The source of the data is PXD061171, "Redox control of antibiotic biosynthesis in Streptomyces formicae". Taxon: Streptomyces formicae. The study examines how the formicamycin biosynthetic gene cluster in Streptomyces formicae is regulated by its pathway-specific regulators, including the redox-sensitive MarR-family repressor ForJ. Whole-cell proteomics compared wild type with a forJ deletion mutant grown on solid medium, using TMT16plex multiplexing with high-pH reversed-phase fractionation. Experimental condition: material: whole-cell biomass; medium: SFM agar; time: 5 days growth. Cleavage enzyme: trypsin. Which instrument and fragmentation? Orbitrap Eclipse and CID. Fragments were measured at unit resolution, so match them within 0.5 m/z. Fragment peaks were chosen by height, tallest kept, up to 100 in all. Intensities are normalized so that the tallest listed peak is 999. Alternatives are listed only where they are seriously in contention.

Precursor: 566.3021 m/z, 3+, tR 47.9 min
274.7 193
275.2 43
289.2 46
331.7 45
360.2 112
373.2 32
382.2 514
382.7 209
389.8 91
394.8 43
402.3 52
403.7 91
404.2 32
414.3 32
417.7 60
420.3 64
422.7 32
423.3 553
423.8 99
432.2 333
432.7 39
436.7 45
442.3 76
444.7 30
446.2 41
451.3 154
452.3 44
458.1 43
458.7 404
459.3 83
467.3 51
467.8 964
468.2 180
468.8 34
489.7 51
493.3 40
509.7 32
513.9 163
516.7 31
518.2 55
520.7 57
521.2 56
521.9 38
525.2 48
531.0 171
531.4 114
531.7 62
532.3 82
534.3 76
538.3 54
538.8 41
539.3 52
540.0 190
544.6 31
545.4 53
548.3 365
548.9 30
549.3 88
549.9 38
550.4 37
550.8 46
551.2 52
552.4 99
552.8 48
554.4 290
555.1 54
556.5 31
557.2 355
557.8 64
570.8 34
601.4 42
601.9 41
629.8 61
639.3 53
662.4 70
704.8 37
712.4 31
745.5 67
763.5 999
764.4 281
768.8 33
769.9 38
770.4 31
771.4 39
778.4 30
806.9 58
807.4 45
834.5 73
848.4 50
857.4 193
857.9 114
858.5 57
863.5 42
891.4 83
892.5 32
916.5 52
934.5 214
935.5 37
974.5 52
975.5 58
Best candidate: [+304.2071]-GTAQGSGAPTYLNR
Estimated probability: 99%
Not ruled out: none
Modified residues: a TMTpro tag on the N-terminus
Chemical formula: C66[13C]7H118N20[15N]2O24
Calculated monoisotopic mass: 1695.8865 Da
Error: -1.2 ppm
Intensity explained: 43%
Backbone bonds with an ion: 7 of 13
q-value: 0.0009
Species: Streptomyces formicae
Measured neutral mass: 1695.884 Da
Marked peaks: 289.2 = y2; 382.2 = y6^2; 402.3 = y3; 423.3 = b7-H2O^2; 432.2 = b7^2; 458.7 = b8-H2O^2; 467.8 = b8^2; 534.3 = b3; 662.4 = b4; 763.5 = y6; 764.4 = y6 M+1; 834.5 = y7; 863.5 = b7; 891.4 = y8; 892.5 = y8 M+1; 934.5 = b8; 935.5 = b8 M+1